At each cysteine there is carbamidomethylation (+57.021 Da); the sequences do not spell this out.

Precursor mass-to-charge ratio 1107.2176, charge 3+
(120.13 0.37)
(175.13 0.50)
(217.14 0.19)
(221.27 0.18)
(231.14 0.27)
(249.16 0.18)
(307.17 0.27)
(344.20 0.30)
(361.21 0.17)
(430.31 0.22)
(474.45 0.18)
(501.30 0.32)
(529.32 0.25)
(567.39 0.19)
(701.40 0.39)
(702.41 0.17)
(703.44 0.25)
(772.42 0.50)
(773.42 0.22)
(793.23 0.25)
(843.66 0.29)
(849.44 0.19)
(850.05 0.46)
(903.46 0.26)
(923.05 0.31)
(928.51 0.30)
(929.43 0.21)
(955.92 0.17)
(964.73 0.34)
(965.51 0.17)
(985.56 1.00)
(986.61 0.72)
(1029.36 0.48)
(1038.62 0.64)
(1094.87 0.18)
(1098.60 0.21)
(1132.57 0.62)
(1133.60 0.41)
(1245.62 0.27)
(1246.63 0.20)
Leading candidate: FTLEDADALRQHDANFTELFGGVAGGLIADR (highly likely, 90%)
Molecular formula: C146H223N41O48; Monoisotopic mass: 3318.6269 Da; Error: +1.2 ppm; Share of listed intensity explained: 59%; Bond coverage: 12 of 30; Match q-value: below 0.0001; Stretches of unproven order: F1-T2, L3-D7, A8-N15, T17-E18, L19-F20, G22-V23, G25-L27, A29-D30
Annotation:
985.56,y11
986.61,y11 isotope
1132.57,y12 or b10
175.13,y1
772.42,y8
701.40,y7
120.13,Imm-F
923.05,b16++
928.51,y10
344.20,b3-H2O or y3-NH3
843.66,y24+++
231.14,b2-H2O
1245.62,y13
773.42,y8 isotope
929.43,y10 isotope
1246.63,y13 isotope
849.44,b15++
249.16,b2
474.45,y4
1094.87,y21++ or b19++
702.41,y7 isotope
361.21,y3

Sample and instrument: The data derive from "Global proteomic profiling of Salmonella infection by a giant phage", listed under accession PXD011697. Derived from Salmonella phage SPN3US. The sample: material: cells; medium: M9CA medium with glucose. Digestion protease: trypsin. These spectra were measured on Orbitrap Fusion Lumos. Fragment m/z values are accurate only to about 0.5.